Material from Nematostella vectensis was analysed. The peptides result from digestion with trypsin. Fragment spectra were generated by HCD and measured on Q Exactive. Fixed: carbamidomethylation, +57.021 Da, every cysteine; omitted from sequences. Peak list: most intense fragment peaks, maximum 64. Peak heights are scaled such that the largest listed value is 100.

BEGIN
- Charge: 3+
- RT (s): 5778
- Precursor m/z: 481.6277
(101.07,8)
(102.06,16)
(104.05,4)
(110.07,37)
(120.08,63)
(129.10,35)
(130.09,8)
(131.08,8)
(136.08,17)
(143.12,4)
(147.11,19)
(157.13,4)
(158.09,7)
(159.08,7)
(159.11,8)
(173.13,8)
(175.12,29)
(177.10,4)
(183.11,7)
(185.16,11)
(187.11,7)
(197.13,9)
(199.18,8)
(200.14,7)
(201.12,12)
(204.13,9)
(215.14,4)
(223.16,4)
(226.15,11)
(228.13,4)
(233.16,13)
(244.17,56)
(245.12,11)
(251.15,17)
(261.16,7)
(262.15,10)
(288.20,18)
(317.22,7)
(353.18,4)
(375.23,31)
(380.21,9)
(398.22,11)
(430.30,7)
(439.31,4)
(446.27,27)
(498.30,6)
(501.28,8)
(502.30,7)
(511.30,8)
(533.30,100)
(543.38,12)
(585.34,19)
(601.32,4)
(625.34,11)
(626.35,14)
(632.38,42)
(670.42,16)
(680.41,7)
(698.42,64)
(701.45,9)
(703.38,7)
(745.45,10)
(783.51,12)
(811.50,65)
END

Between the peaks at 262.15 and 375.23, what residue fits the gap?
Spacing 113.08 -> leucine or isoleucine (L/I), residue mass 113.08.

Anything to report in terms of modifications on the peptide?
No modifications to list.

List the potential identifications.
IRVESLLVSAISR
ID confidence: 0.99

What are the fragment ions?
[(102.06, "imm E"), (131.08, "internal SA-CO"), (158.09, "y1-NH3"), (159.08, "internal SA"), (159.11, "internal VS-CO"), (173.13, "internal SL-CO"), (175.12, "y1"), (183.11, "internal SL-H2O"), (187.11, "internal VS"), (201.12, "internal SL"), (245.12, "y2-NH3"), (262.15, "y2"), (375.23, "y3"), (446.27, "y4"), (498.30, "b4"), (533.30, "y5"), (585.34, "b5"), (632.38, "y6"), (670.42, "a6"), (680.41, "b6-H2O"), (698.42, "b6"), (745.45, "y7"), (783.51, "a7"), (811.50, "b7")]

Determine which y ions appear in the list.
y1, y2, y3, y4, y5, y6 and y7.